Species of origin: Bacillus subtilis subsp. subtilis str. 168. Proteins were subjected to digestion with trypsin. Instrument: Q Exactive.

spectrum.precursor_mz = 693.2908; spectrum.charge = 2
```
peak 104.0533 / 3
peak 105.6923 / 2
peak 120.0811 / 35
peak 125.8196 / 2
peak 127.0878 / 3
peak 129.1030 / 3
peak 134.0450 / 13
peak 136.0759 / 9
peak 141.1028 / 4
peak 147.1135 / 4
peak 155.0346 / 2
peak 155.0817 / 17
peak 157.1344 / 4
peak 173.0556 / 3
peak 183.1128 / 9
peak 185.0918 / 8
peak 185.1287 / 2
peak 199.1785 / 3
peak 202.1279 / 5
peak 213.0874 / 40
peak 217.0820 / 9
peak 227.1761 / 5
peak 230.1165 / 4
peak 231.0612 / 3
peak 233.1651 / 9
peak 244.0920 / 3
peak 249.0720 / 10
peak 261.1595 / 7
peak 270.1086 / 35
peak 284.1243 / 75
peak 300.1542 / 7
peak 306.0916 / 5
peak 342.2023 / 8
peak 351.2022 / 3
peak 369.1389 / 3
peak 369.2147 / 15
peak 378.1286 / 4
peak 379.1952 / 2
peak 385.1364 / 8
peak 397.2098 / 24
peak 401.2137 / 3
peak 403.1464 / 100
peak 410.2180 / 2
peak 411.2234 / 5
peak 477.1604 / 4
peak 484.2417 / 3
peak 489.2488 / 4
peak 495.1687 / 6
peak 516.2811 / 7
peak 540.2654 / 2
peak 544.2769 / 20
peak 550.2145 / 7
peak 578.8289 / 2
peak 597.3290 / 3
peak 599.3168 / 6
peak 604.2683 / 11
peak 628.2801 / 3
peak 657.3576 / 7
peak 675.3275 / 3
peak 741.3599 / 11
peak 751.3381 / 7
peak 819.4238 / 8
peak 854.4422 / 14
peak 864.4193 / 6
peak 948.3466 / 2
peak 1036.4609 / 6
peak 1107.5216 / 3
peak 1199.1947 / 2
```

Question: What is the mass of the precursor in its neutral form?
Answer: 1384.567 Da, which is the difference m/z − 1.00728 multiplied by 2.

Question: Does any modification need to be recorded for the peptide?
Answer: None.

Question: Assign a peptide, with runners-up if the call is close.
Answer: DLLSEYDFPGDD
Match confidence: confident

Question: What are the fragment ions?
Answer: 134.0450 is y1+ +D | 249.0720 is y2+ +D | 306.0916 is y3+ +G | 403.1464 is y4+ +P | 550.2145 is y5+ +F | 342.2023 is b3+ +DLL | 231.0612 is y2-H2O+ | 385.1364 is y4-H2O+ | 411.2234 is b4-H2O+ | 540.2654 is b5-H2O+ | 270.1086 is int. PGD | 495.1687 is int. SEYD | 120.0811 is immonium F | 136.0759 is immonium Y